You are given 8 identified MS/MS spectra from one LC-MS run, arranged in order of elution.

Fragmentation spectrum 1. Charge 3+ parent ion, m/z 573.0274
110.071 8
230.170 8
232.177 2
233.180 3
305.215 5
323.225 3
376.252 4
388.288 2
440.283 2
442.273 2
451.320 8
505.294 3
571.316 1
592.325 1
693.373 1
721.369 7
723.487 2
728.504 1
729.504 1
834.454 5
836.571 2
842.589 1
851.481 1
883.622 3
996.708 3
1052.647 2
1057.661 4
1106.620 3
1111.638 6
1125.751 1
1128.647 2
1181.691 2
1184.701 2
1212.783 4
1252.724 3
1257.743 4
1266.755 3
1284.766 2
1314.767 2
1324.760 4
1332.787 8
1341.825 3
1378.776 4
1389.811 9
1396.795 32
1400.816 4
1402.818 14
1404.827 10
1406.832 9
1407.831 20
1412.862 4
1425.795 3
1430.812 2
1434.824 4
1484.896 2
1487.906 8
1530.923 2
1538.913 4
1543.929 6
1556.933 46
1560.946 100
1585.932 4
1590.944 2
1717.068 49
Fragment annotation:
y1 +K(tmtpro)	451.320
y2 +K(tmtpro)	883.622
y3 +I	996.708
y4 +E	1125.751
y5 +S	1212.783
y6 +E	1341.825
b1 +(tmtpro)-A	376.252
b2 +E	505.294
b3 +S	592.325
b4 +E	721.369
b5 +I	834.454
b6 +K(tmtpro)	1266.755
a4	693.373
p	1717.068
intact tag	305.215
ID: (tmtpro)-AESEIK(tmtpro)K(tmtpro)
Conf.: 90%
Monoisotopic mass: 1716.0603 Da
Precursor mass error: +0.0 ppm
Bonds covered: 6 of 6
Source protein: RAB GTPase activating protein 1 (Rabgap1, D3ZX42)

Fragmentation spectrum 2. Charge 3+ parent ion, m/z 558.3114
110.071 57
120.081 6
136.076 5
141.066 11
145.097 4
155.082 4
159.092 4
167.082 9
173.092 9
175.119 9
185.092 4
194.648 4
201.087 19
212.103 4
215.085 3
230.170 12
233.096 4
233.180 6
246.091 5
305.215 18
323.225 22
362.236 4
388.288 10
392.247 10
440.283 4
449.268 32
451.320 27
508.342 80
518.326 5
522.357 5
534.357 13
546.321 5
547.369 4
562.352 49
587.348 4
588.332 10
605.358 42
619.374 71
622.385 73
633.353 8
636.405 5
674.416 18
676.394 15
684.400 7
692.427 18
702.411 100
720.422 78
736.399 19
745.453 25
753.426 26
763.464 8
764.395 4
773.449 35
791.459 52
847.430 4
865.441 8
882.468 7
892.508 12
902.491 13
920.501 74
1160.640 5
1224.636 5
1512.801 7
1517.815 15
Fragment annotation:
y1 +K(tmtpro)	451.320
y2 +G	508.342
y3 +N	622.385
y4 +M	753.426
y5 +E	882.468
b1 +(tmtpro)-S	392.247
b2 +G	449.268
b3 +L	562.352
b4 +G	619.374
b5 +T	720.422
b6 +A	791.459
b7 +E	920.501
y3-17	605.358
y4-17	736.399
y5-17	865.441
b5-18	702.411
b6-18	773.449
b7-18	902.491
a3	534.357
a5	692.427
a6	763.464
a7	892.508
internal TA-28	145.097
internal TA-18	155.082
internal TA	173.092
internal AE	201.087
internal MN	246.091
intact tag	305.215
ID: (tmtpro)-SGLGTAEMNGK(tmtpro)
Conf.: 99%
Monoisotopic mass: 1671.9111 Da
Precursor mass error: +0.8 ppm
Bonds covered: 10 of 10

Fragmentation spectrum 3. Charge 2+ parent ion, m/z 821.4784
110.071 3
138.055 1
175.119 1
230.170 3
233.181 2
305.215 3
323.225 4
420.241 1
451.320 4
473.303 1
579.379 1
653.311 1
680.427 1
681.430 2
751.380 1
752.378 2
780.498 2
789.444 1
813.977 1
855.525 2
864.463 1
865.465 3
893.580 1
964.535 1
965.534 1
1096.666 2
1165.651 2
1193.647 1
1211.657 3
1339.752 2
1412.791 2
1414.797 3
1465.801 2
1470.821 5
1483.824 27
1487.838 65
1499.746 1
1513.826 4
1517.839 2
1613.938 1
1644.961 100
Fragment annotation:
y1 +K(tmtpro)	451.320
y2 +Q	579.379
y3 +T	680.427
b1 +(tmtpro)-D	420.241
intact tag	305.215
ID: (tmtpro)-DC(cam)AVIVTQK(tmtpro)
Conf.: 90%
Monoisotopic mass: 1640.9417 Da
Precursor mass error: +0.3 ppm
Bonds covered: 4 of 8
Source protein: Proteasome subunit alpha type-6 (Psma6, P60901)

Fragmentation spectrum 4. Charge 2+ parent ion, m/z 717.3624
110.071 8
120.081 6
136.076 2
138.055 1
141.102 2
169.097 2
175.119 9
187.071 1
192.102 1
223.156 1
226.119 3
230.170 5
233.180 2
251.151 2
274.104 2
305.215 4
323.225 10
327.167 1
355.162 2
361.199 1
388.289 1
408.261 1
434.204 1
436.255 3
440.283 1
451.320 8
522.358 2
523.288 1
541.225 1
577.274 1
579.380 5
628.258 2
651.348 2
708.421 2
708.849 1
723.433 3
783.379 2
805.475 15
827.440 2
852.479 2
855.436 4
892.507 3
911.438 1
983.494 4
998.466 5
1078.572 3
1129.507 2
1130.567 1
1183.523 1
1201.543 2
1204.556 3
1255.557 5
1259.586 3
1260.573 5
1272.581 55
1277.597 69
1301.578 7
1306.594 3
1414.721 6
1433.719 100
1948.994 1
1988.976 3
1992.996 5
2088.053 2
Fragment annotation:
y1 +R	175.119
y6	783.379
y7 +Q	911.438
y8 +S	998.466
b1 +(tmtpro)-M	436.255
b2 +S	523.288
b3 +Q	651.348
b5 +GF	855.436
b6 +Q	983.494
b7 +F	1130.567
y3-17	434.204
a1	408.261
a5	827.440
p-17^2+	708.849
p	1433.719
imm. F	120.081
intact tag	305.215
ID: (tmtpro)-MSQGFQFER
Conf.: 90%
Monoisotopic mass: 1432.7094 Da
Precursor mass error: +0.6 ppm
Bonds covered: 7 of 8

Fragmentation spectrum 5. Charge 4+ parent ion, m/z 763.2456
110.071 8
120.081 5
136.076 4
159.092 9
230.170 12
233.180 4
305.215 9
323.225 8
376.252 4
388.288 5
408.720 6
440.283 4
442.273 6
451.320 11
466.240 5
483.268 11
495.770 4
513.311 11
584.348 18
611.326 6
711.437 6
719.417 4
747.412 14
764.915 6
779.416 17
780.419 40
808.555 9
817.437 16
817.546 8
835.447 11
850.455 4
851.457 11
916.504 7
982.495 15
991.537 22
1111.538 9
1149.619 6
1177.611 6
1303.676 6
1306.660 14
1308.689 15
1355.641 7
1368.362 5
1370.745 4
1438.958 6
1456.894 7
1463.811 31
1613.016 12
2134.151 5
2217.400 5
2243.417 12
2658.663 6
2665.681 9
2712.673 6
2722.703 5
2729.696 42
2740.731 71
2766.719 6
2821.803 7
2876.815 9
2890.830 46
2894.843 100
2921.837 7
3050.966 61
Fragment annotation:
y1 +K(tmtpro)	451.320
y5	817.546
b1 +(tmtpro)-A	376.252
b2 +K(tmtpro)	808.555
b5 +PTK(tmtpro)	1438.958
intact tag	305.215
ID: (tmtpro)-AK(tmtpro)PTK(tmtpro)PVTEVLRPVVAK(tmtpro)
Conf.: 90%
Monoisotopic mass: 3048.9533 Da
Precursor mass error: -0.0 ppm
Bonds covered: 5 of 16
Source protein: Regulator of G-protein signaling 12 (Rgs12, O08774)
Probably co-isolated: (tmtpro)-HAAYSVGWEMAPAGAPGPGR, charge 3, m/z 762.72; its peaks: y5 483.268, b2 513.311, b3 584.348, y7 611.326, b4 747.412, y9 779.416, y10 850.455

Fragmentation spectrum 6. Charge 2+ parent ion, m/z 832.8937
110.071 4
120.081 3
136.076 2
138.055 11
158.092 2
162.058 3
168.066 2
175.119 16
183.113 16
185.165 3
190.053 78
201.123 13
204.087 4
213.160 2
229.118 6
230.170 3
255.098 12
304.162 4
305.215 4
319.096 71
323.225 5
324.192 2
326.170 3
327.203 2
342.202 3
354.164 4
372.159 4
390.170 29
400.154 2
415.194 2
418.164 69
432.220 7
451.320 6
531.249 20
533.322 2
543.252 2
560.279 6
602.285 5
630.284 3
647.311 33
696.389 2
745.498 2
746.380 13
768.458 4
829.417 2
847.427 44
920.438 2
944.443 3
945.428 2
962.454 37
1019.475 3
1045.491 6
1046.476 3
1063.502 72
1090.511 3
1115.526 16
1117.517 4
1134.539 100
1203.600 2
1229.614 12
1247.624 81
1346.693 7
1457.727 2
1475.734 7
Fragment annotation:
y1 +R	175.119
y2 +E	304.162
y3 +Q	432.220
y4 +Q	560.279
y5 +S	647.311
y6 +V	746.380
y7 +T	847.427
y8 +D	962.454
y9 +T	1063.502
y10 +A	1134.539
y11 +L	1247.624
y12 +V	1346.693
y13 +E	1475.734
b1 +(ac)-M(ox)	190.053
b2 +E	319.096
b3 +V	418.164
b4 +L	531.249
b5 +A	602.285
y1-17	158.092
y3-17	415.194
y4-17	543.252
y5-17	630.284
y7-18	829.417
y8-18	944.443
y8-17	945.428
y9-18	1045.491
y9-17	1046.476
y10-17	1117.517
y11-18	1229.614
y13-18	1457.727
b2-64	255.098
b3-64	354.164
b3-18	400.154
a1	162.058
a3	390.170
internal TV-18	183.113
internal VL-28	185.165
internal TV	201.123
internal VL	213.160
internal EV	229.118
internal EVL-18	324.192
internal EVL	342.202
ID: (ac)-M(ox)EVLATDTVSQQER
Conf.: 99%
Monoisotopic mass: 1663.7723 Da
Precursor mass error: +0.3 ppm
Bonds covered: 13 of 13
Source protein: Paralemmin-1 (Palm, Q920Q0)

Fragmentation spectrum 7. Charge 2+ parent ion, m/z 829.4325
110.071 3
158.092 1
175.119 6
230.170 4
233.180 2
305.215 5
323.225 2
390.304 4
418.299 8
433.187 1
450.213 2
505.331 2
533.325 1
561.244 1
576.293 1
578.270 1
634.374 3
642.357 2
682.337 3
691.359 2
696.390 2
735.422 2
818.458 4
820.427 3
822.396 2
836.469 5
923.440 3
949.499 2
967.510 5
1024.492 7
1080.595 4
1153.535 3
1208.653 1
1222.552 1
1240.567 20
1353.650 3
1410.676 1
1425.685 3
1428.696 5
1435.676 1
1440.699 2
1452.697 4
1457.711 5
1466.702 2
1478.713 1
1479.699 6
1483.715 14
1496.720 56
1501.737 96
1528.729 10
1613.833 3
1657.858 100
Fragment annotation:
y1 +R	175.119
y4 +SGM	450.213
y5 +Q	578.270
y6 +L	691.359
y7 +M	822.396
y8 +T	923.440
y9 +T	1024.492
y10 +E	1153.535
y11 +S	1240.567
b1 +(tmtpro)-I	418.299
b2 +S	505.331
b3 +E	634.374
b4 +T	735.422
b5 +T	836.469
b6 +M	967.510
b7 +L	1080.595
b8 +Q	1208.653
y1-17	158.092
y4-17	433.187
y5-17	561.244
y11-18	1222.552
b5-18	818.458
b6-18	949.499
a1	390.304
p-18^2+	820.427
p	1657.858
intact tag	305.215
ID: (tmtpro)-ISETTMLQSGMR
Conf.: 99%
Monoisotopic mass: 1656.8500 Da
Precursor mass error: +0.3 ppm
Bonds covered: 9 of 11

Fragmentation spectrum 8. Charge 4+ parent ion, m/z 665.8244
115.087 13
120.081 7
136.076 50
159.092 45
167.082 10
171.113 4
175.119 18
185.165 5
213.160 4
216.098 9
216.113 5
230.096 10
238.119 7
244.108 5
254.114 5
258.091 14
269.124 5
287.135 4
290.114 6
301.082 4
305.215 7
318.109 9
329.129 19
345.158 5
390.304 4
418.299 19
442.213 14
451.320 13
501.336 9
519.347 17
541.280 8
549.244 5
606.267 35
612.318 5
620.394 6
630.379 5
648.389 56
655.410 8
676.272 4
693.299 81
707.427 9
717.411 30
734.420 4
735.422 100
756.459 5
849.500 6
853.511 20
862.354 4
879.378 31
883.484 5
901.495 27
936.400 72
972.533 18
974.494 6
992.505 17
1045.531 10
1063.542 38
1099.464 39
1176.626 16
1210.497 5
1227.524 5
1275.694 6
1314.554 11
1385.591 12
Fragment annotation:
y1 +R	175.119
y4 +NME	549.244
y5 +G	606.267
y6 +S	693.299
y7 +W	879.378
y8 +G	936.400
y9 +Y	1099.464
y10 +Q	1227.524
y11 +S	1314.554
y12 +A	1385.591
b1 +(tmtpro)-L	418.299
b2 +T	519.347
b3 +E	648.389
b4 +S	735.422
b6 +PC(cam)	992.505
b7 +A	1063.542
b8 +L	1176.626
b9 +V	1275.694
y2-17	287.135
y6-17	676.272
y7-17	862.354
y10-17	1210.497
b2-18	501.336
b3-18	630.379
b4-18	717.411
b6-18	974.494
b7-18	1045.531
a1	390.304
a3	620.394
a4	707.427
internal VA	171.113
internal LV-28	185.165
internal LV	213.160
internal SQ	216.098
internal GW-28	216.113
internal PC(cam)-28	230.096
internal GW	244.108
internal PC(cam)	258.091
internal PC(cam)A	329.129
internal C(cam)AL	345.158
internal PC(cam)AL	442.213
internal PC(cam)ALV	541.280
internal PC(cam)ALVA	612.318
imm. Y	136.076
imm. W	159.092
intact tag	305.215
ID: (tmtpro)-LTESPC(cam)ALVASQYGWSGNMER
Conf.: 99%
Monoisotopic mass: 2659.2695 Da
Precursor mass error: -0.4 ppm
Bonds covered: 17 of 20
Source protein: Endoplasmin (Hsp90b1, Q66HD0)

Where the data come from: The biological material was derived from Rattus norvegicus. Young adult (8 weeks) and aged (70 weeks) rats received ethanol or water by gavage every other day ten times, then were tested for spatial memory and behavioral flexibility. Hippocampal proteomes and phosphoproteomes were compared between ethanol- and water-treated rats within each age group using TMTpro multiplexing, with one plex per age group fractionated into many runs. Sample conditions: material: hippocampus; time: young adult (8 weeks old at start); tmt mix: ethanol gavage and water gavage rats; fraction: 3. For digestion, trypsin was used. Tandem mass spectra were obtained on Q Exactive HF.